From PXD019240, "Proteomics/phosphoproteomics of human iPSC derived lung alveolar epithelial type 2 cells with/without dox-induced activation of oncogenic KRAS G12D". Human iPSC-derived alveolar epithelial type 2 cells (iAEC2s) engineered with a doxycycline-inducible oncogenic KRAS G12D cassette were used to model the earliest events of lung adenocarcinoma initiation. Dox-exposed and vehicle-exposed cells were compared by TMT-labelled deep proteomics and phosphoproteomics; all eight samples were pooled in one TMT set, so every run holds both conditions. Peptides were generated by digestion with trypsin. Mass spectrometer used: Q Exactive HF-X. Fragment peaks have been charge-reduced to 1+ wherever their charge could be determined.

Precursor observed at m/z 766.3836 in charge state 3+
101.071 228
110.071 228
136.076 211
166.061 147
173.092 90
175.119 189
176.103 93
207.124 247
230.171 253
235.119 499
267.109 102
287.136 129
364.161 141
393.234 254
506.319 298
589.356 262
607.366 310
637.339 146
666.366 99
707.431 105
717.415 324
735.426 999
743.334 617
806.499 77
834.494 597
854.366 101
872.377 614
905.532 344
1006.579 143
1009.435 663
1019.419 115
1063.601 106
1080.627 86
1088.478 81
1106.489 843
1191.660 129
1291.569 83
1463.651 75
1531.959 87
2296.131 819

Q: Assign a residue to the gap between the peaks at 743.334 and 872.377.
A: The gap is 129.043, which matches glutamate (E), residue mass 129.043.

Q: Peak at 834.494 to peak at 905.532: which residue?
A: The gap comes to 71.038. The residue that fits is alanine (A), residue mass 71.037.

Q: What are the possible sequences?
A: {"[TMT6plex]-YLTQVATGQPHEGSSYSSR": "99%"}

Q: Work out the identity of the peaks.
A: 101.071 immonium Q, 110.071 immonium H, 136.076 immonium Y, 173.092 int(AT), 175.119 y1, 207.124 int(PH-CO), 230.171 cleaved tag, 235.119 int(PH), 267.109 int(HE), 287.136 int(TGQ), 364.161 int(PHE), 393.234 b1, 506.319 b2, 589.356 b3-H2O, 607.366 b3, 707.431 a4, 717.415 b4-H2O, 735.426 b4, 743.334 y7, 806.499 a5, 834.494 b5, 854.366 y8-H2O, 872.377 y8, 905.532 b6, 1006.579 b7, 1009.435 y9, 1063.601 b8, 1088.478 y10-H2O, 1106.489 y10, 1191.660 b9, 1291.569 y12, 1463.651 y14

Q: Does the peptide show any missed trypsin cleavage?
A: Missed cleavages: none.

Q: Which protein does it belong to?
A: Mediator of RNA polymerase II transcription subunit 11 (MED11, Q9P086), residues 69 to 87.

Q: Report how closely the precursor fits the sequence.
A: Calc. m/z 766.3835, error +0.1 ppm.

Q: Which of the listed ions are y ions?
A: y1, y7, y8, y9, y10, y12 and y14.